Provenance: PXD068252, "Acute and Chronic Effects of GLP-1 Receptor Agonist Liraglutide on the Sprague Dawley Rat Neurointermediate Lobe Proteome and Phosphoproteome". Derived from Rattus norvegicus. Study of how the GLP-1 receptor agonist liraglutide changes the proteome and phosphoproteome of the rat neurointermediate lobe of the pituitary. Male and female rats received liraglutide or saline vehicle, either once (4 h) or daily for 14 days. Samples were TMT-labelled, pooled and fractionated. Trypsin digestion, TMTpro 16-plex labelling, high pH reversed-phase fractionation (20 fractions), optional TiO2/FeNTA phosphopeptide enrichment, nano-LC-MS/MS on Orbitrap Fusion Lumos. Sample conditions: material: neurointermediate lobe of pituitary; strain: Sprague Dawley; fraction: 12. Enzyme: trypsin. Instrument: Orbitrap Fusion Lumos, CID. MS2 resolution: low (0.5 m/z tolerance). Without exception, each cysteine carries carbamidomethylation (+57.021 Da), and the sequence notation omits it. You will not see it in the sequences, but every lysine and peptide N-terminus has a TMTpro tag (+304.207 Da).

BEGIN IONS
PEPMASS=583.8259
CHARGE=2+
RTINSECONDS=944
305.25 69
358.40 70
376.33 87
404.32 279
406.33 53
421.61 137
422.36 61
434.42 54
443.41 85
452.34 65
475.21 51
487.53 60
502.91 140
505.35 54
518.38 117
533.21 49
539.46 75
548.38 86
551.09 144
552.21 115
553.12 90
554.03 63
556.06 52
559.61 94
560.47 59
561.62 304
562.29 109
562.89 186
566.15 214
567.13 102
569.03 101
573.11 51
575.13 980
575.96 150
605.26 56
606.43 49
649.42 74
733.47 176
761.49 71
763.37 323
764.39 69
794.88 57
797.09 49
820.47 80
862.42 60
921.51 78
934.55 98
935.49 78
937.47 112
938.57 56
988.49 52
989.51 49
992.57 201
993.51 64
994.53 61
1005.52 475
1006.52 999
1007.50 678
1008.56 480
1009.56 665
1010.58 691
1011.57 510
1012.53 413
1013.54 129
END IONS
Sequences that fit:
1. VNSQSTAR, probability 0.99
Mods: only the fixed ones | Elemental formula: C41[13C]7H84N14[15N]2O17 | Calculated monoisotopic mass: 1165.6376 Da | Intensity explained: 24% | Cleavages seen: 7 of 7 | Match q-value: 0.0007 | Order not fixed by the main ion series: none
Fragment annotation: a1 (376.33); b1 (404.32); y4 (434.42); b2 (518.38); y5 (562.29); precursor-H2O++ (575.13); b3 (605.26); y6 (649.42); b4 (733.47); y7 (763.37); y7 isotope (764.39); b5 (820.47); b6 (921.51); b7 (992.57); b7 isotope (993.51)